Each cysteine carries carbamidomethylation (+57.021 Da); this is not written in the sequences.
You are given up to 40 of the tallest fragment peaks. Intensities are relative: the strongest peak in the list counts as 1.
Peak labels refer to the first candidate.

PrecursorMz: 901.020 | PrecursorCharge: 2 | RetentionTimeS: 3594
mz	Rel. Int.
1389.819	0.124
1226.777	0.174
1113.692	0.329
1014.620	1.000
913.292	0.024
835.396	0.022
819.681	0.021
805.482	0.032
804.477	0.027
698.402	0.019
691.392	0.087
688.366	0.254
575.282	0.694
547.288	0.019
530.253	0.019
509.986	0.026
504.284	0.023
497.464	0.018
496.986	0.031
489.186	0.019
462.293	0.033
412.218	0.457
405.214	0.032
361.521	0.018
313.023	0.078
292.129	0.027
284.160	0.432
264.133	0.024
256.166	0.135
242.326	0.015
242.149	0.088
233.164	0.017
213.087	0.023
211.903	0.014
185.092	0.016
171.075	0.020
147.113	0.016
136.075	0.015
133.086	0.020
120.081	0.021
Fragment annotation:
* 147.113 = y1 +K
* 462.293 = y4 +TLT
* 691.392 = y6 +TQ
* 804.477 = y7 +L
* 1014.620 = y9 +PI
* 1113.692 = y10 +V
* 1226.777 = y11 +L
* 1389.819 = y12 +Y
* 171.075 = b2 +[Acetyl]-GA
* 284.160 = b3 +L
* 412.218 = b4 +Q
* 575.282 = b5 +Y
* 688.366 = b6 +L
* 256.166 = a3
* 547.288 = a5
* 242.149 = int(LQ)
* 264.133 = int(QY-CO)
* 292.129 = int(QY)
* 405.214 = int(LQY)
* 504.284 = int(QYLV)
* 136.075 = imm. Y
Proposed sequence: [Acetyl]-GALQYLVPILTQTLTK
ID confidence: 90%
Lower-ranked matches: none in contention
Mods: acetylation on the N-terminus; Calculated monoisotopic mass: 1800.0397 Da; Source protein: Importin subunit beta-1 (KPNB1, Q14974); Measured neutral mass: 1800.025 Da

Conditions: The analysed material came from Homo sapiens. The protease used was trypsin. The method of fragmentation was HCD.